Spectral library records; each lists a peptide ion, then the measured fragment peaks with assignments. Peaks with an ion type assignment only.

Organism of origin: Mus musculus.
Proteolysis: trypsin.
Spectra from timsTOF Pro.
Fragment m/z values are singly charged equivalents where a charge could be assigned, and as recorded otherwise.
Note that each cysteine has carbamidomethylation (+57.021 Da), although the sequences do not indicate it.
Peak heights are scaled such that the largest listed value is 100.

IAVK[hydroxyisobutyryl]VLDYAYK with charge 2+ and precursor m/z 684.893
```
284.195, 2 b3
310.176, 3 y2
314.209, 5 int(VK[hydroxyisobutyryl])
381.213, 1 y3
385.247, 3 int(AVK[hydroxyisobutyryl])
470.333, 3 a4
498.329, 17 b4
544.274, 3 y4
579.384, 2 b5-H2O
597.398, 7 b5
659.304, 10 y5
710.481, 3 b6
772.387, 30 y6
871.456, 48 y7
1085.590, 37 y8
1184.656, 55 y9
1255.692, 10 y10
1368.778, 100 p
```
Assignment confidence: 0.90

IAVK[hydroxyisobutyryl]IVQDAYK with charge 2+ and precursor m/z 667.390
```
284.194, 2 b3
310.175, 2 y2
314.205, 2 int(VK[hydroxyisobutyryl])
385.245, 3 int(AVK[hydroxyisobutyryl])
470.333, 2 a4
496.239, 4 y4
498.327, 15 b4
624.299, 8 y5
710.480, 4 b6
723.364, 28 y6
836.450, 34 y7
1024.608, 3 b9
1050.580, 27 y8
1149.650, 48 y9
1220.687, 2 y10
1333.771, 100 p
```
Assignment confidence: 0.90